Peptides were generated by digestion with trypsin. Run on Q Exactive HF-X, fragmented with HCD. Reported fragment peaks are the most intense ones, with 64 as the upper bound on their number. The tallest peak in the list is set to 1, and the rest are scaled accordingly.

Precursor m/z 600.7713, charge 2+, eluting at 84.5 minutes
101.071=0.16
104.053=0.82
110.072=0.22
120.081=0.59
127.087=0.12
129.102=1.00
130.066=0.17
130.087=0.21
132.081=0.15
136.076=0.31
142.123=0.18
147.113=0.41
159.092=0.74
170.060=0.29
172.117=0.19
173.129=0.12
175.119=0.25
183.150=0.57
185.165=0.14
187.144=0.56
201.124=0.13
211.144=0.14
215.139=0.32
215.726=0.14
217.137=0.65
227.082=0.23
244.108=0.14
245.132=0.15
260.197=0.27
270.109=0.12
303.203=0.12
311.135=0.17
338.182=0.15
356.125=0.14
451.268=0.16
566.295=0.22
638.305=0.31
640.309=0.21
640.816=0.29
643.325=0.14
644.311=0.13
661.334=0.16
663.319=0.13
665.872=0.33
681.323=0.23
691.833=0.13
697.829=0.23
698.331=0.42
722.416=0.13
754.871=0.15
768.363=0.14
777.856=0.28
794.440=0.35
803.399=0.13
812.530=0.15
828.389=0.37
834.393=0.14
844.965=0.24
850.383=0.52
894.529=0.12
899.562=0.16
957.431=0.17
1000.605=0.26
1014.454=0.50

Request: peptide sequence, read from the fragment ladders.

The precursor appears at m/z 600.7713 with charge 2+; its neutral mass is 1199.528 Da.

y ions in order from the C-terminus, measured from water plus a proton (19.018):
y1 175.119: +156.101 = R
y2 338.182: +163.063 = Y
y3 451.268: +113.086 = L/I
y4 566.295: +115.027 = D
y5 681.323: +115.028 = D
y6 828.389: +147.066 = F
y7 957.431: +129.042 = E
y8 1014.454: +57.023 = G
From the last y ion to the whole peptide (MH+): 186.08 = W

So the match is WGEFDDLYR, and its mass works out to 1199.525 Da. These steps cannot tell L from I.

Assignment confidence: 99%
Fragment annotation: immonium W 159.092, immonium F 120.081, y8 1014.454, y6 828.389, immonium Y 136.076, y1 175.119, y5 681.323, y4 566.295, y7 957.431, y3 451.268, y2 338.182, b2 244.108